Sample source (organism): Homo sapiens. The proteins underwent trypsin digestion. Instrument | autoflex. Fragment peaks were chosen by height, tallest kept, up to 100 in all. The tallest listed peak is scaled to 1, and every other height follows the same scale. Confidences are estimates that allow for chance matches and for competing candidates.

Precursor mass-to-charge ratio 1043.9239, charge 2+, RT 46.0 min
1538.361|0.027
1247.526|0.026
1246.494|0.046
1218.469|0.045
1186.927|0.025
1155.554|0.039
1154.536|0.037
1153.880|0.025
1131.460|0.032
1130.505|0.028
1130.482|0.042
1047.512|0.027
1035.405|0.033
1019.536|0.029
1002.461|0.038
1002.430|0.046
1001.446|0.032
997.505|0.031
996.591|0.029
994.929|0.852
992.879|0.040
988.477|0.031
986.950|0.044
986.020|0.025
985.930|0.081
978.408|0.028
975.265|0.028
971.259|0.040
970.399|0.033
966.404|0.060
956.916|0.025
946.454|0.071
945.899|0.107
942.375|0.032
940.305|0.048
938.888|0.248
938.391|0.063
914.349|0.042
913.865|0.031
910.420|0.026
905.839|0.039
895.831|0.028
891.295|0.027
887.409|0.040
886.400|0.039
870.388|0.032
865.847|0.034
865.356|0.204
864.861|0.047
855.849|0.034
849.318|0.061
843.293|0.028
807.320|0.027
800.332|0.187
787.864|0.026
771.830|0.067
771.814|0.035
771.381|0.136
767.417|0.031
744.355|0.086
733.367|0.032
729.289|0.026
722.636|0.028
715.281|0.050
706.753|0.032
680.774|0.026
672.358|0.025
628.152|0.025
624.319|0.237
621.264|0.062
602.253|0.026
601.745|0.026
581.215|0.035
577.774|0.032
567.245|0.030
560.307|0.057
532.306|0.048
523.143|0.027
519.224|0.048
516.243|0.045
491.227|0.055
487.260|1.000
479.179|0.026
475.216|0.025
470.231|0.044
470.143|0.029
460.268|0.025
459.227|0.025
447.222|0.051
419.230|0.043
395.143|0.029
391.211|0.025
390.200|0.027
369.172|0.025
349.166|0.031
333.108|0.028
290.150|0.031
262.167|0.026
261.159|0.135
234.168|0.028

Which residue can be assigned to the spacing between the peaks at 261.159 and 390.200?
The residue matching the gap of 129.041 is glutamate (E), residue mass 129.043.

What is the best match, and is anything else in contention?
LFEGLS[+79.9663]DDEDDFHPNTR, 0.99

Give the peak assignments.
487.260 [y4], 624.319 [y5 +H], 771.381 [y6 +F], 1001.446 [y8 +DD], 1130.482 [y9 +E], 680.774 [y11²⁺ +DD], 261.159 [b2 +LF], 390.200 [b3 +E], 447.222 [b4 +G], 560.307 [b5 +L], 849.318 [b14²⁺], 470.231 [y4-NH3], 715.281 [y12-H3PO4²⁺], 771.830 [y13-H3PO4²⁺], 864.861 [y15-H3PO4²⁺], 938.391 [y16-H3PO4²⁺], 744.355 [b7-H3PO4], 1218.469 [b11-H3PO4], 800.332 [b14-H3PO4²⁺], 419.230 [a4], 994.929 [p-H3PO4²⁺], 1035.405 [p-NH3²⁺]

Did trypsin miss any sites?
None.

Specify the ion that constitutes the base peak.
mz=487.260; ion=y4; description=the last 4 residues (PNTR), charge 1+

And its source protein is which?
Ubiquitin-like protein 7 (UBL7, Q96S82), residues 225 to 241.

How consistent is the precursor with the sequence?
The calculated m/z is 1043.9231, so the error is +0.7 ppm.